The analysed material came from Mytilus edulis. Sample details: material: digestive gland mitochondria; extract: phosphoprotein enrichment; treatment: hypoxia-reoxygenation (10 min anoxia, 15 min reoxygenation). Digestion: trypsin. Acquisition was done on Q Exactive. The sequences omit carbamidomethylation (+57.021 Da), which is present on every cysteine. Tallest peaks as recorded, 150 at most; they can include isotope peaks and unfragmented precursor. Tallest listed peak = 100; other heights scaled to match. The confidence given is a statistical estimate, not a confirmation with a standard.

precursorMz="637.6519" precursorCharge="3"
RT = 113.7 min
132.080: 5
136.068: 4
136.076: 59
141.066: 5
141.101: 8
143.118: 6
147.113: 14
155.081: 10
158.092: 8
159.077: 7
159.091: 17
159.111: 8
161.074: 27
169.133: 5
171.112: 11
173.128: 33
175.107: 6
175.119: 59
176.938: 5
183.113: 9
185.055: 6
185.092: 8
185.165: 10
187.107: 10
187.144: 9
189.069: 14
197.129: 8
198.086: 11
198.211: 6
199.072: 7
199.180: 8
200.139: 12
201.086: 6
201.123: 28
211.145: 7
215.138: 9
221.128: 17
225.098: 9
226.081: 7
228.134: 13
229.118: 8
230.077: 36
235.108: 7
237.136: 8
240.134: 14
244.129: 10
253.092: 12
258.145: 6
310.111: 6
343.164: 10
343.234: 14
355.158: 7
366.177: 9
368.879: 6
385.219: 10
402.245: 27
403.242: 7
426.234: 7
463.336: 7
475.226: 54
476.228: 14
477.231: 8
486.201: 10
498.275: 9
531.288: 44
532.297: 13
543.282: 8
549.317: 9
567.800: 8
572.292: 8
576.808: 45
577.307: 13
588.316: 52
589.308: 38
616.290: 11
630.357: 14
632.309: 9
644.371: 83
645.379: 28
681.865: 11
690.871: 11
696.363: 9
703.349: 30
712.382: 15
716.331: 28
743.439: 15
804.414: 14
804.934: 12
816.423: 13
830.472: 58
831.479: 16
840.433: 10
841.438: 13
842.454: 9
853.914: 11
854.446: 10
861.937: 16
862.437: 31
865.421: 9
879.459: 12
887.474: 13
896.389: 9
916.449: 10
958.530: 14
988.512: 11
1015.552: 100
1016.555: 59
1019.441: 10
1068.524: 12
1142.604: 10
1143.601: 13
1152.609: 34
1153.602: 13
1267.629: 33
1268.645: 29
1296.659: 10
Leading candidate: GMDNLLDHGQSVLENLR (confidence 0.99)
PTMs: none
Elemental formula: C79H131N25O28S
Calculated monoisotopic mass: 1909.9316 Da
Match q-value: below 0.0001
Protein: GOSR2 (MEDL_5127, A0A8S3Q6C9)
Peaks accounted for:
y9: 1015.55
y5: 644.37
y9 isotope: 1016.56
y1: 175.12
y7: 830.47
y10^2+: 576.81
y4: 531.29
y10: 1152.61
y11: 1267.63
y15^2+ isotope: 862.44
y5 isotope: 645.38
y3: 402.25
a2: 161.07
y15^2+: 861.94
y7 isotope: 831.48
y6: 743.44
b2: 189.07
y8: 958.53
y10^2+ isotope: 577.31
y3-17: 385.22
internal LDH: 366.18
b8: 896.39
y10-18^2+: 567.80
y1-17: 158.09
internal DHG: 310.11